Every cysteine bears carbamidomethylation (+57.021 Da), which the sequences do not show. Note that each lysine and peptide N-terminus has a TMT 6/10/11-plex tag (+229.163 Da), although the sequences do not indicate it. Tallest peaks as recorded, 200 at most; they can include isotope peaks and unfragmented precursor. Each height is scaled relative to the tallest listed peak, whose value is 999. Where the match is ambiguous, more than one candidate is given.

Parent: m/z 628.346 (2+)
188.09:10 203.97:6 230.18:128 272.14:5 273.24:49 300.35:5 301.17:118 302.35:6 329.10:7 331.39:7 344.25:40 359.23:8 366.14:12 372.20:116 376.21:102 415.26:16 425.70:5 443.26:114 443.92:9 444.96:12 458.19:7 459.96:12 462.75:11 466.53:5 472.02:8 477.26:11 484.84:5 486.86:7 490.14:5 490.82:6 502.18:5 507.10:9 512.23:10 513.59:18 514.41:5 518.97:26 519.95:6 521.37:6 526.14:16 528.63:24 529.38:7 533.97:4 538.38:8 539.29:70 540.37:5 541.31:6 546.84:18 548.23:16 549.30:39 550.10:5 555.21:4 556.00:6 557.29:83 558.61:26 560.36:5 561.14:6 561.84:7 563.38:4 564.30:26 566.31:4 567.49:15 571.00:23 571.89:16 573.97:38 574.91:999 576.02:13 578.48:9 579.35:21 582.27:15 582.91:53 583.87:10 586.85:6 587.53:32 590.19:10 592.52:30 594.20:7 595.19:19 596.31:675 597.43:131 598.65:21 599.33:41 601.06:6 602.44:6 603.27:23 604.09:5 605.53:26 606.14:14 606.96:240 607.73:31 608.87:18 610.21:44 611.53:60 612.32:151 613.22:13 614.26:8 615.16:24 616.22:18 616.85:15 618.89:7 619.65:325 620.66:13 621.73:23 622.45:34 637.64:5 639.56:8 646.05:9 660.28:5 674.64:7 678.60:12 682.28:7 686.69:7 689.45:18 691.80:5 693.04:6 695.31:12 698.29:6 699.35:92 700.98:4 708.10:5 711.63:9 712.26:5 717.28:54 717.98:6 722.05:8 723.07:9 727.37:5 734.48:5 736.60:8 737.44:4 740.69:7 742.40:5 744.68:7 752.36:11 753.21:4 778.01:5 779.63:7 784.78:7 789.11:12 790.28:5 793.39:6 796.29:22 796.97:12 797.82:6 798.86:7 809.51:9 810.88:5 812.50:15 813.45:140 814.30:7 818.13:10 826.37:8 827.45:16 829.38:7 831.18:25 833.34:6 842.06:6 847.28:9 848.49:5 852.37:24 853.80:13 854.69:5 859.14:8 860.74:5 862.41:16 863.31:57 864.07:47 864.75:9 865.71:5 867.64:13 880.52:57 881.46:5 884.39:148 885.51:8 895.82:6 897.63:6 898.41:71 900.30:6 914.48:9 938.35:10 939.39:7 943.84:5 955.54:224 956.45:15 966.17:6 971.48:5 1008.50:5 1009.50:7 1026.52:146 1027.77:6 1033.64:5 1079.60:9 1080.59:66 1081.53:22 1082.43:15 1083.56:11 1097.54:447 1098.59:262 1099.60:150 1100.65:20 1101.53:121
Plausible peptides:
#1 AAANCYK (prob. 99%)
Formula: C49[13C]8H92N12[15N]2O15S
Calculated mass: 1254.6796 Da
Share of listed intensity explained: 24%
Bonds covered: 6 of 6
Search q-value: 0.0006
Species: Rattus norvegicus
Neutral mass: 1254.677 Da
Specificity: one end was not made by the enzyme
Residues whose order the peaks leave open: none
What each peak is: 273.24 is a(1), 301.17 is b(1), 344.25 is a(2), 372.20 is b(2), 376.21 is y(1), 443.26 is b(3), 557.29 is b(4), 619.65 is prec-H2O^2, 699.35 is y(3), 717.28 is b(5), 796.29 is y(4)-NH3, 813.45 is y(4), 814.30 is y(4) isotope, 852.37 is a(6), 863.31 is b(6)-NH3, 880.52 is b(6), 881.46 is b(6) isotope, 884.39 is y(5), 885.51 is y(5) isotope, 955.54 is y(6), 956.45 is y(6) isotope

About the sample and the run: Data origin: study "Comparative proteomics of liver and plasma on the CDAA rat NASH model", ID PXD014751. Sample species: Rattus norvegicus. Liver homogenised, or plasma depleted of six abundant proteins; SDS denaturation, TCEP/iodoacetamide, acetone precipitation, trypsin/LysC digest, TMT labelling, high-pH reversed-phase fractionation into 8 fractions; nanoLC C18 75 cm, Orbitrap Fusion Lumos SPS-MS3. The sample: strain: Han Wistar (RjHan:WI); time: 12 weeks on diet; diet: CDAA and CSAA animals mixed in one TMT plex. Proteins were subjected to digestion with trypsin. Recorded with CID fragmentation (instrument: Orbitrap Fusion Lumos). Expect fragment mass errors of up to 0.5 m/z.